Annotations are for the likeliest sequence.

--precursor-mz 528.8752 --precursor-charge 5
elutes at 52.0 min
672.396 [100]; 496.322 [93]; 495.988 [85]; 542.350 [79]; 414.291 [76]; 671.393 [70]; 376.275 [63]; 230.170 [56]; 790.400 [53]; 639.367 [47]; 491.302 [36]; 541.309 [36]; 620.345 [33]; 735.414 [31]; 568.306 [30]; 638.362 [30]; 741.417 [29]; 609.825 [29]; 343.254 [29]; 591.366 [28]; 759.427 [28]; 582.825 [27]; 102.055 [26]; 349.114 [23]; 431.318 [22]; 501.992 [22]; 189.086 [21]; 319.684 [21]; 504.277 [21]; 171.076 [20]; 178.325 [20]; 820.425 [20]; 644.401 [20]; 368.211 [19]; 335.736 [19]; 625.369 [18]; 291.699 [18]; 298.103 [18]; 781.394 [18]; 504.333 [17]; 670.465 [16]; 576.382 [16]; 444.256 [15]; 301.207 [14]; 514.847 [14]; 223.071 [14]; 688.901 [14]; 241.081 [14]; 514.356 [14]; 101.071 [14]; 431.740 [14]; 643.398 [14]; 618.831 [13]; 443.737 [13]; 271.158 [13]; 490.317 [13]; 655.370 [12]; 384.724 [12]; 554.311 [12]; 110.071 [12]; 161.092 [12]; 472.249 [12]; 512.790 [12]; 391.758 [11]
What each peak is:
101.071  imm Q
102.055  imm E
110.071  imm H
230.170  cleaved tag
301.207  b(1)
376.275  y(1)
414.291  b(2)
491.302  y(2)
504.277  b(7)++
514.356  a(3)
542.350  b(3)
568.306  b(8)++
609.825  b(9)-H2O++
618.831  b(9)++
620.345  y(3)
643.398  a(4)
671.393  b(4)
781.394  b(12)-H2O++
790.400  b(12)++
820.425  y(5)
Proposed sequence: [TMT6plex]-ALQEAHQQTLDDLQAEEDK[TMT6plex]
Certainty: near certain, 99%
Close rivals: -
Mods: a TMT 6/10/11-plex tag on the N-terminus and a TMT 6/10/11-plex tag on K19
Formula: C106[13C]8H184N28[15N]2O41
Precursor error: -1.8 ppm
Intensity explained: 39%
Bond coverage: 12 of 18
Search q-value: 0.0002
Order not shown by the fragments: A5-Q7, L10-D12, L13-Q14, A15-E16

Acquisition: The sample is from Mus musculus. Conditions of this sample: strain: C57BL/6J; material: quadriceps muscle; extract: TiO2 phosphopeptide enrichment (acetyl-lysine flow-through); sex: female; mixed groups: young, aged, aged + Corylin, pooled reference. Digestion enzyme: trypsin. Spectra were acquired on Orbitrap Fusion Lumos.